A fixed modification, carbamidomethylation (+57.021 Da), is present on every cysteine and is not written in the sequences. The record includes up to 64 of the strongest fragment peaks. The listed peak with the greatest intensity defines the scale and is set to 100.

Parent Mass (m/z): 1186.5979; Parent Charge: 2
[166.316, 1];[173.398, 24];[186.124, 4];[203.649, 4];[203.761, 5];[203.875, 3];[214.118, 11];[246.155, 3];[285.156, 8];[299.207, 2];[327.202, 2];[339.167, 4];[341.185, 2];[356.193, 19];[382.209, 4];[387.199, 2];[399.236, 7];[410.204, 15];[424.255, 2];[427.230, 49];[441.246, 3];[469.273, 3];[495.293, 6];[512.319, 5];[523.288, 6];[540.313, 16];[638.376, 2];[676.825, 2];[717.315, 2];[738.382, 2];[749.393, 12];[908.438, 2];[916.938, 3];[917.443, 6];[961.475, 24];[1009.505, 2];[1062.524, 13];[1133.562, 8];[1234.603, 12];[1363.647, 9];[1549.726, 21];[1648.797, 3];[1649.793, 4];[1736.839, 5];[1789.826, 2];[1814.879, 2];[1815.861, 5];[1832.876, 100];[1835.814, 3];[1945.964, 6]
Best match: NVAAAIPSVWETATPDQFVEAR, 0.99
Modified residues: none; Chemical formula: C106H162N28O34; Calculated mass: 2371.1808 Da; Cleavages seen: 14 of 21; Species: Ferrimicrobium acidiphilum; Measured neutral mass: 2371.181 Da
Peak assignments:
186.124	a2
214.118	b2
246.155	y2
285.156	b3
327.202	AAAI internal
339.167	b4-NH3
356.193	b4
399.236	a5
410.204	b5-NH3
427.230	b5
512.319	a6
523.288	b6-NH3
540.313	b6
749.393	y6
908.438	y16-NH3²⁺
916.938	y16²⁺
961.475	y8
1062.524	y9
1133.562	y10
1234.603	y11
1363.647	y12
1549.726	y13
1648.797	y14
1649.793	y14 isotope
1814.879	y16-H2O
1815.861	y16-NH3
1832.876	y16
1945.964	y17

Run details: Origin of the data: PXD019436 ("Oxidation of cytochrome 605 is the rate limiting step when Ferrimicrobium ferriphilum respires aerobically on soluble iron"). The sample was taken from Ferrimicrobium acidiphilum DSM 19497. Conditions of this sample: run type: fraction series; strain: DSM 19497; material: cells; fraction: basic reverse phase fraction 11. Proteolysis was carried out with trypsin. Setup: Orbitrap Fusion, HCD.